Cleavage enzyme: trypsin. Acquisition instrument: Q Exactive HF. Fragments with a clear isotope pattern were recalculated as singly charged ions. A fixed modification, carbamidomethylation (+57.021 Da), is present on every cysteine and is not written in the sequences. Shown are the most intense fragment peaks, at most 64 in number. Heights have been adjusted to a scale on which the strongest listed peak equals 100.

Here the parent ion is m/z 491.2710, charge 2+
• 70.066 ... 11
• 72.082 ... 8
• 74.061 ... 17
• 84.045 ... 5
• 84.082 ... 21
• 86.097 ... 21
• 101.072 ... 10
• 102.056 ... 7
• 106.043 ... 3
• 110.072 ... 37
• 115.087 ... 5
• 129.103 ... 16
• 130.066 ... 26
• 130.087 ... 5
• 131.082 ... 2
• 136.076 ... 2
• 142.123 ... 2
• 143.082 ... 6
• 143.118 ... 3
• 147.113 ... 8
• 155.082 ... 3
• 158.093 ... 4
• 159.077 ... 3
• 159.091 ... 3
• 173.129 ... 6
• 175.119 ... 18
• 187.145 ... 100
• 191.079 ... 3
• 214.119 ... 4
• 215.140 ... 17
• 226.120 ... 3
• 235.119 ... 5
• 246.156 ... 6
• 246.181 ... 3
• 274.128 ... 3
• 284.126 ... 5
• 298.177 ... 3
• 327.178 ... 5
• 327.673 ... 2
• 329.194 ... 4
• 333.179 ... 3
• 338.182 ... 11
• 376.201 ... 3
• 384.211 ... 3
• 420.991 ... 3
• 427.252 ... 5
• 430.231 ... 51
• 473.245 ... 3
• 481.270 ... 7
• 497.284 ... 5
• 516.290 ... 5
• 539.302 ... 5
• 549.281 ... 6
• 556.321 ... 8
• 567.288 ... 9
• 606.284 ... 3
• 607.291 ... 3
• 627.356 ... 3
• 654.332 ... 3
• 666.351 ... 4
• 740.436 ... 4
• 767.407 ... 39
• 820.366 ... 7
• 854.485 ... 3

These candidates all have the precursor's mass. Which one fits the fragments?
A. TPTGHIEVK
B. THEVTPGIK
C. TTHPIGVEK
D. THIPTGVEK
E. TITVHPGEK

E, namely TITVHPGEK. The b and y ion matches total 2 for A, 1 for B, 1 for C, 1 for D and 7 for E.

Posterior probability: 0.99
Annotated peaks: imm. P = 70.066 | imm. V = 72.082 | a1 = 74.061 | imm. E-H2O = 84.045 | imm. K-NH3 = 84.082 | imm. L/I = 86.097 | imm. E = 102.056 | imm. H = 110.072 | y1-H2O = 129.103 | y1-NH3 = 130.087 | y1 = 147.113 | int PG = 155.082 | a2 = 187.145 | b2 = 215.140 | int HP = 235.119 | int PGE = 284.126 | b3-H2O = 298.177 | y3 = 333.179 | int TVH = 338.182 | y7++ = 384.211 | y4 = 430.231 | y5-H2O = 549.281 | y5 = 567.288 | y7 = 767.407